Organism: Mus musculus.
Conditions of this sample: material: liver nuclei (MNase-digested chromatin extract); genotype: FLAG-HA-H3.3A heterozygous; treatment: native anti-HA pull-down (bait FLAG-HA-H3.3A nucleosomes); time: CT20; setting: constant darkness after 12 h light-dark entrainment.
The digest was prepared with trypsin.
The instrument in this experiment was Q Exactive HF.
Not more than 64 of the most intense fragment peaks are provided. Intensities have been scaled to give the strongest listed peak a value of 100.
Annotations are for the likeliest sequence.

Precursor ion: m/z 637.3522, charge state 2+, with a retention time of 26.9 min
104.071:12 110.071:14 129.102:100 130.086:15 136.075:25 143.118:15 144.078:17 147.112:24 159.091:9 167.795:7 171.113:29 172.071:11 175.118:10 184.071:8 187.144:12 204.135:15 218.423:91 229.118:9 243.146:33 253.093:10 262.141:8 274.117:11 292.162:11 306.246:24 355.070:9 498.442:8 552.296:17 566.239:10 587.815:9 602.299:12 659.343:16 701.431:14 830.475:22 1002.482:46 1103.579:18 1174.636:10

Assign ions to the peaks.
147.112 -> y_1; 204.135 -> y_2; 701.431 -> y_6; 830.475 -> y_7; 1103.579 -> y_9; 552.296 -> y_9^2; 587.815 -> y_10^2; 171.113 -> b_2; 129.102 -> y_1-H2O; 130.086 -> y_1-NH3; 143.118 -> a_2; 159.091 -> Imm-W

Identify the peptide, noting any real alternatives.
VASWELRVEGK, 99%